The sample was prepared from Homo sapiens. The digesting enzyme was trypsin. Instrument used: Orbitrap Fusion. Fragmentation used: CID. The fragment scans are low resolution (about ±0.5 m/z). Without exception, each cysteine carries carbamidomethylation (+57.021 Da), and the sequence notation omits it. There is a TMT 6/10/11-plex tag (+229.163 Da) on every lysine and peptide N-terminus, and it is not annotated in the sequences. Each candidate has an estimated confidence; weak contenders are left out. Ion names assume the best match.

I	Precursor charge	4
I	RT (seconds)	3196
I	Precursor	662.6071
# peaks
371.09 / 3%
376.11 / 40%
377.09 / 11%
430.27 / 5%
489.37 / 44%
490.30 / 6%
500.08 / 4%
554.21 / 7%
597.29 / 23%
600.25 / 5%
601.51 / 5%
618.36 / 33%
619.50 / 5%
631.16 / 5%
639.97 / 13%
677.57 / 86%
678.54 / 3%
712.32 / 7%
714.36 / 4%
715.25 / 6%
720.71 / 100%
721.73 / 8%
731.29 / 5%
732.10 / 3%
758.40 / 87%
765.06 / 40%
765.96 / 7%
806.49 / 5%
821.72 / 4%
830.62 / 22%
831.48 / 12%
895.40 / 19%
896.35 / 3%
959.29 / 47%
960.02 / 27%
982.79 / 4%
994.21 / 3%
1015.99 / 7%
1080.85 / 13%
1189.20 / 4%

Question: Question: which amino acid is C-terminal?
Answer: Lysine, i.e. K.

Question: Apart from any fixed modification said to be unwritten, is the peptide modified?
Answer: The answer is no.

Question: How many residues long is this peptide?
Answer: The peptide is 18 residues long.

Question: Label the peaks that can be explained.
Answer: 376.11 y1 +K, 489.37 y2 +L, 618.36 y3 +E, 731.29 y4 +L, 430.27 y5^2 +Q, 765.06 b11^2, 830.62 b12^2 +M, 895.40 b13^2 +E, 959.29 b14^2 +Q, 377.09 y1 13C

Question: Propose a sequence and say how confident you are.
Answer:
1. LFETEHSQLDVMEQLELK 0.99

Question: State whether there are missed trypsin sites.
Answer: No missed cleavages.

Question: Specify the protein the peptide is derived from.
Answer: Negative elongation factor C/D (NELFCD, Q8IXH7), residues 476 to 493.

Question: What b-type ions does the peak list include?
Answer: b11, b12, b13 and b14.